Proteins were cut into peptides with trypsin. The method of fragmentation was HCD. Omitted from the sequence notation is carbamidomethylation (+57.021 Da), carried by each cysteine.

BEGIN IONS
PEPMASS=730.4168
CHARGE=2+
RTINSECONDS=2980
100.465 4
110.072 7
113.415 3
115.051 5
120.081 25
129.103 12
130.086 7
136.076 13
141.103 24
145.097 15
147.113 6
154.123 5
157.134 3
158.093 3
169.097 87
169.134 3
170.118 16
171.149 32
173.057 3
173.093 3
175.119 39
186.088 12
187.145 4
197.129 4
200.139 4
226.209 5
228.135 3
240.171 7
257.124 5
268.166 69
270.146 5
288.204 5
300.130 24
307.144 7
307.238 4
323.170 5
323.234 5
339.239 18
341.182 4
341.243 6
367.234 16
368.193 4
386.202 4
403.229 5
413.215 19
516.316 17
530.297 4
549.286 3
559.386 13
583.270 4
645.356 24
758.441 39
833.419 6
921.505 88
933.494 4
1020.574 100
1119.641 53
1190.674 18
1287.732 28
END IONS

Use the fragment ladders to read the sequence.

The 2+ precursor ion, m/z 730.4168, has neutral mass 1458.819 Da.

y ions, from the C-terminus, starting at water plus a proton (19.018):
y1 175.119: +156.101 = R
y3 403.229: +228.110 = a mass that would fit D + L/I, or E + V, or M + P
y4 516.316: +113.087 = L/I
y5 645.356: +129.040 = E
y6 758.441: +113.085 = L/I
y7 921.505: +163.064 = Y
y8 1020.574: +99.069 = V
y9 1119.641: +99.067 = V
y10 1190.674: +71.033 = A
y11 1287.732: +97.058 = P
From the last y ion up to MH+: 172.09 = a mass that would fit A + T

Beginning at a proton (1.007), read the b ions from the N-terminus:
b2 173.093: +172.086 = a mass that would fit A + T
b3 270.146: +97.053 = P
b4 341.182: +71.036 = A

Reading, N- to C-terminus: <172.086>PAVVYLEL<228.110>R (unresolved stretches are given as masses). Any L could be I.

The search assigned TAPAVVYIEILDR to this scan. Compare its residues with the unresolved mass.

Gap 172.086 -> TA (172.085)
Gap 228.110 -> LD (228.111)
Peptide mass: 1458.808 Da (calculated).

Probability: 0.90
Peak annotations: 136.076 imm(Y), 141.103 AP-28 internal, 145.097 a2, 158.093 y1-17, 169.097 AP internal, 173.093 b2, 175.119 y1, 268.166 PAV internal, 270.146 b3, 323.170 b4-18, 341.182 b4, 367.234 PAVV internal, 386.202 y3-17, 403.229 y3, 516.316 y4, 530.297 PAVVY internal, 645.356 y5, 758.441 y6, 921.505 y7, 1020.574 y8, 1119.641 y9, 1190.674 y10, 1287.732 y11